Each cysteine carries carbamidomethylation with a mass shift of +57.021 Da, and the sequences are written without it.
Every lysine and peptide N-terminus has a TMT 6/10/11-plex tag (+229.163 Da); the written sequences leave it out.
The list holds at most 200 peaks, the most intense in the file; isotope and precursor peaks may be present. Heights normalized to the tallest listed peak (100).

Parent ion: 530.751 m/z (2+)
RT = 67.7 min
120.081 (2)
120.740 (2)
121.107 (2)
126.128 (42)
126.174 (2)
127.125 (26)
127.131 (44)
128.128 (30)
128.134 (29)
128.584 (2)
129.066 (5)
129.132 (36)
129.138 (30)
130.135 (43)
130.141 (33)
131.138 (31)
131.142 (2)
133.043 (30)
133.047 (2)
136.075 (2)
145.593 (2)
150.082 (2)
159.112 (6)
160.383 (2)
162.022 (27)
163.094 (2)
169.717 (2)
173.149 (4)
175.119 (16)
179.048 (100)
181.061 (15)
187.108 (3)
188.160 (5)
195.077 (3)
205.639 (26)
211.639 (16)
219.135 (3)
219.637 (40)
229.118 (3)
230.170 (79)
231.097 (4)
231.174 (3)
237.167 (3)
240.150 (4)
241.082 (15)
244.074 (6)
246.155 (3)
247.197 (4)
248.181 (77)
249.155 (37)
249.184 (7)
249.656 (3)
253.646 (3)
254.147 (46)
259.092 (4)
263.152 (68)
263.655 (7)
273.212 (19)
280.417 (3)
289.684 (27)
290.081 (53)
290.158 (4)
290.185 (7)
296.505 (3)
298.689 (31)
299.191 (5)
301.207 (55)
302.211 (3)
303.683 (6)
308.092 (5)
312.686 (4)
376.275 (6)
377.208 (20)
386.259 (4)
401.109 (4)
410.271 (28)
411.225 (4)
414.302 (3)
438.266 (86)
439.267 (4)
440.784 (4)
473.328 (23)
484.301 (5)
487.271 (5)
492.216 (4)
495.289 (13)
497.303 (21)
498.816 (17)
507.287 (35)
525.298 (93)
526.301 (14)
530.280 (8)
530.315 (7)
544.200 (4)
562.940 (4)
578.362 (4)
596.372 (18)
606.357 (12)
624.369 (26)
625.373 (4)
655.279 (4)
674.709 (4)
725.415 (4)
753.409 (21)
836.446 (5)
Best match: AHSVEEC
Posterior probability: 0.98
Elemental formula: C40[13C]4H70N11[15N]O16S; Share of listed intensity explained: 63%; Bonds covered: 6 of 6; Protein match: Basement membrane-specific heparan sulfate proteoglycan core protein (HSPG2, P98160); Protein's organism: Homo sapiens; Measured neutral mass: 1059.487 Da; Residues whose order the peaks leave open: none
Peak labels: reporter = 126.128, reporter = 127.125, reporter = 127.131, reporter = 128.128, reporter = 128.134, reporter = 129.132, reporter = 129.138, reporter = 130.135, reporter = 130.141, reporter = 131.138, reporter = 131.142, Imm-C(cam) = 133.043, int SV-CO = 159.112, y(1)+ = 179.048, int SV = 187.108, int VE = 229.118, whole tag = 230.170, int EE-CO = 231.097, whole tag M+1 = 231.174, int EE-H2O = 241.082, int EE = 259.092, a(1)+ = 273.212, y(2)-H2O+ = 290.081, b(1)+ = 301.207, b(1)+ M+1 = 302.211, b(4)-H2O++ = 303.683, y(2)+ = 308.092, b(4)++ = 312.686, b(5)++ = 377.208, a(2)+ = 410.271, b(2)+ = 438.266, b(2)+ M+1 = 439.267, a(3)+ = 497.303, b(3)-H2O+ = 507.287, b(3)+ = 525.298, b(3)+ M+1 = 526.301, a(4)+ = 596.372, b(4)-H2O+ = 606.357, b(4)+ = 624.369, b(4)+ M+1 = 625.373, a(5)+ = 725.415, b(5)+ = 753.409

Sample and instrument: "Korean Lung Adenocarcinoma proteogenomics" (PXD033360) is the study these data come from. Organism(s): Homo sapiens. Sample conditions: material: lung tissue; clinical group: never-smoker lung adenocarcinoma without EGFR or ALK alteration; extract: tryptic peptides, high-pH reversed-phase fraction, global proteome; fraction: 1. Peptides were generated by digestion with trypsin. Instrument: Q Exactive, HCD.